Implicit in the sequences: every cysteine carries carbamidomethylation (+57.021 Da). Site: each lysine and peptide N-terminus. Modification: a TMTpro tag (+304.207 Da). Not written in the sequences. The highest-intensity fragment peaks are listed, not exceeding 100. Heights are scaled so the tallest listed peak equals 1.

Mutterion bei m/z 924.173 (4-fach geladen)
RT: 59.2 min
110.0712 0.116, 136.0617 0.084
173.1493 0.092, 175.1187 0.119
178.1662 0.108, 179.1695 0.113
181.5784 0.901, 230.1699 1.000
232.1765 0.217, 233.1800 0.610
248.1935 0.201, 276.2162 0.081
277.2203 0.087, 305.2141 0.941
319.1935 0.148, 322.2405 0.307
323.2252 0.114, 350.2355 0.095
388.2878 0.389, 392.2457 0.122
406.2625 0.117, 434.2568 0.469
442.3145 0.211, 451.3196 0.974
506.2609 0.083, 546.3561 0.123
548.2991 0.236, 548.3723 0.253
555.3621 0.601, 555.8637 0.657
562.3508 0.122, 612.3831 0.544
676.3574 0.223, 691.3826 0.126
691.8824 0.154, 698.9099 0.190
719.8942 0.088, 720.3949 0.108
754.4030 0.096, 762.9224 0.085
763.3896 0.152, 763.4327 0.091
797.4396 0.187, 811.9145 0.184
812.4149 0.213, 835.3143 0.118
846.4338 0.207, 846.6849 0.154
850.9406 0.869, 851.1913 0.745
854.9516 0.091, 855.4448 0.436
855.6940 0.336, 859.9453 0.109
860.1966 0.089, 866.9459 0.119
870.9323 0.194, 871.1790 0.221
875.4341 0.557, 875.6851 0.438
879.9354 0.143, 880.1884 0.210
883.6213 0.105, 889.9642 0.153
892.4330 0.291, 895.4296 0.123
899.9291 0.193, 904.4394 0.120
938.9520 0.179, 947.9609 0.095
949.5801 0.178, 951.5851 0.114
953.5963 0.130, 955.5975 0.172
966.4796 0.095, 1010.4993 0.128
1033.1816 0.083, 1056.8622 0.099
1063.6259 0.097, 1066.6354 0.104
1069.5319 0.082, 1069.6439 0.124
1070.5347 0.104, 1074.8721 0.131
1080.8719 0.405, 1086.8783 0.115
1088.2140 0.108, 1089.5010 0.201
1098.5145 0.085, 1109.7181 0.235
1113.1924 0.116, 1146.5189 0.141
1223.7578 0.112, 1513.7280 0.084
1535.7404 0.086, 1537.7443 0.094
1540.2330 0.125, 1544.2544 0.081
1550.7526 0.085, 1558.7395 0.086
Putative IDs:
  ENQSEGKGS(ph)DS(ph)DS(ph)EGDNPEKK, probability 98%
Modifications: phosphorylation on S9, phosphorylation on S11 and phosphorylation on S13; Elemental formula: C118[13C]28H240N31[15N]8O64P3; Monoisotopic mass: 3692.6639 Da; Explained intensity: 34%; Bonds covered: 13 of 20; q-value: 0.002; Taxon: Mus musculus; Measured neutral mass: 3692.663 Da; Residues the ladder does not order: G6-K7, S9-D12, E14-D16, P18-E19
Annotation: 451.3196 y1 | 305.2141 tag ion | 555.8637 y4++ iso1 | 555.3621 y4++ | 612.3831 y5++ | 434.2568 b1 | 892.4330 b5 | 548.2991 b2 | 1109.7181 y4 | 676.3574 b3 | 812.4149 b10-H3PO4++ iso1 | 442.3145 y2++ | 846.4338 y9++ | 797.4396 y9-H3PO4++ | 811.9145 b10-H3PO4++ | 691.8824 b7++ iso1 | 763.3896 b4 | 691.3826 b7++ | 546.3561 y4-H2O++ | 406.2625 a1 | 1223.7578 y5 | 720.3949 b8++ iso1 | 883.6213 y2 | 754.4030 b9-H3PO4++ | 854.9516 y10-H3PO4++ | 719.8942 b8++ | 762.9224 y8++

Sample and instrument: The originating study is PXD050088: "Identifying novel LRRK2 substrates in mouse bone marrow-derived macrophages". The analysed material came from Mus musculus. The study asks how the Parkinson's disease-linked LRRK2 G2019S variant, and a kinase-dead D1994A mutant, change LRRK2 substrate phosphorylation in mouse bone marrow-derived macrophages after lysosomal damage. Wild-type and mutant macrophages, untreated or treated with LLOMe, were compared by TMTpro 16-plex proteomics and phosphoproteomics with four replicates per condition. Experimental condition: material: bone marrow-derived macrophages. Digestion of the proteins employed trypsin. Instrument and fragmentation method: Orbitrap Eclipse, HCD.